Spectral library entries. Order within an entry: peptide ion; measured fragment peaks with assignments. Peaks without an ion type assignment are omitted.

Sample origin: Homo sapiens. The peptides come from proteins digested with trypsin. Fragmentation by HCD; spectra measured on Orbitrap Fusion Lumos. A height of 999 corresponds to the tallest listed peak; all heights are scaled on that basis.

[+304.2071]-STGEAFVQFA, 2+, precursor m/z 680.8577
120.081	698	F immonium
219.149	59	int. FV-CO
228.134	75	int. VQ
237.123	135	y2
247.144	17	int. FV
248.139	42	int. QF-CO
276.134	27	int. QF
305.214	19	whole tag
347.171	125	y3-H2O
348.155	27	y3-NH3
365.182	13	y3
375.202	26	int. FVQ
392.246	57	b1
475.284	11	b2-H2O
493.294	50	b2
550.315	43	b3
722.400	64	a5
732.384	30	b5-H2O
750.395	999	b5
869.468	173	a6
879.452	29	b6-H2O
897.463	823	b6
968.537	45	a7
996.531	212	b7
1096.595	12	a8
1106.578	20	b8-H2O
1124.590	60	b8
Probability: 99%